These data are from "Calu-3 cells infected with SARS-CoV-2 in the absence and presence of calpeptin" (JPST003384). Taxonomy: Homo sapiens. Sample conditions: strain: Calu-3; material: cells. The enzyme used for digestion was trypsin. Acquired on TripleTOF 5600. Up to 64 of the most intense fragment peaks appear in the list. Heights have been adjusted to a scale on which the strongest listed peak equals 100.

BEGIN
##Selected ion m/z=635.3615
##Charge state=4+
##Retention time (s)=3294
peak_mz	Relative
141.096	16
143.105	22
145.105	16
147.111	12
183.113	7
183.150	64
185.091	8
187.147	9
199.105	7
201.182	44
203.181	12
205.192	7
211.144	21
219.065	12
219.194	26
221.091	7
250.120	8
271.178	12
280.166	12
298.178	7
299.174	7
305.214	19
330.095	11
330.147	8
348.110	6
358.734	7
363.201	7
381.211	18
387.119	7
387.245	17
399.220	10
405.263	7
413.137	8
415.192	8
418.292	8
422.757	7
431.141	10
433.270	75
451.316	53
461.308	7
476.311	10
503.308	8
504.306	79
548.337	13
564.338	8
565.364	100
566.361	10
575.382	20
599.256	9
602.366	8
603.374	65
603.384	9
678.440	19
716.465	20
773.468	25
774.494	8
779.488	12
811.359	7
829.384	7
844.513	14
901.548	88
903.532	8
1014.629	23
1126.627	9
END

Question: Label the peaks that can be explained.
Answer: 183.150 [int. LP-CO] | 211.144 [int. LP] | 305.214 [intact tag] | 399.220 [int. PIST] | 433.270 [b1] | 451.316 [y1] | 476.311 [a2] | 504.306 [b2] | 548.337 [y2-NH3] | 565.364 [y2] | 575.382 [a3] | 603.374 [b3] | 678.440 [y3] | 716.465 [b4] | 773.468 [b5] | 779.488 [y4] | 844.513 [b6] | 901.548 [b7] | 1014.629 [b8]

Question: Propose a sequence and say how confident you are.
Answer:
  (+304.21)-QAVLGAGLPISTPC(+45.99)TTINK(+304.21) | 0.99

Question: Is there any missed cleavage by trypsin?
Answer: The peptide contains none.